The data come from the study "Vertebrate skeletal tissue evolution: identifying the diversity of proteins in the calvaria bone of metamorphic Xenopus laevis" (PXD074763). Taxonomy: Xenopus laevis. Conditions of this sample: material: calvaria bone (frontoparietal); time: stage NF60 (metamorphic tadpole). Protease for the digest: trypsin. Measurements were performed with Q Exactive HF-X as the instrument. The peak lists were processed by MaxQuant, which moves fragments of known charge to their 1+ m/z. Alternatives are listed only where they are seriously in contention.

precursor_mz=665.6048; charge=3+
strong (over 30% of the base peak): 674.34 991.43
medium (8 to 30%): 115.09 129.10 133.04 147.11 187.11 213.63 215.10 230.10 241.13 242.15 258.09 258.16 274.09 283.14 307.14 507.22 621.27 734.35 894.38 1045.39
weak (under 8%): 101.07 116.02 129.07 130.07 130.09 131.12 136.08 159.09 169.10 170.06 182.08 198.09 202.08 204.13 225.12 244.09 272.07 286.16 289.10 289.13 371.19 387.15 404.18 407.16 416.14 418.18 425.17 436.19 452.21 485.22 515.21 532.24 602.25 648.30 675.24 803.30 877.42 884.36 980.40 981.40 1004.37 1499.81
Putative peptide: VDGDQC[Carbamidomethyl]QSNPC[Carbamidomethyl]INAEC[Carbamidomethyl]K 99%
Modifications: carbamidomethylation on C6, carbamidomethylation on C11 and carbamidomethylation on C16 | Elemental formula: C76H123N25O32S3 | Error: -0.1 ppm | Bonds covered: 13 of 16 | Observed mass: 1993.793 Da
Marked peaks: 991.43 (y8) | 734.35 (y6) | 621.27 (y5) | 307.14 (y2) | 187.11 (a2) | 215.10 (b2) | 894.38 (y7) | 258.09 (int(PC[Carbamidomethyl])) | 507.22 (y4) | 147.11 (y1) | 129.10 (y1-H2O) | 133.04 (imm(C(cam))) | 230.10 (int(PC[Carbamidomethyl]-CO)) | 101.07 (imm(Q)) | 485.22 (int(NPC[Carbamidomethyl]I)) | 436.19 (y3) | 418.18 (y3-H2O) | 1004.37 (b9) | 515.21 (b5) | 416.14 (int(DGDQ)) | 387.15 (b4) | 244.09 (int(DQ)) | 130.09 (y1-NH3) | 289.10 (int(QC[Carbamidomethyl])) | 675.24 (b6) | 803.30 (b7) | 202.08 (int(SN)) | 289.13 (y2-H2O)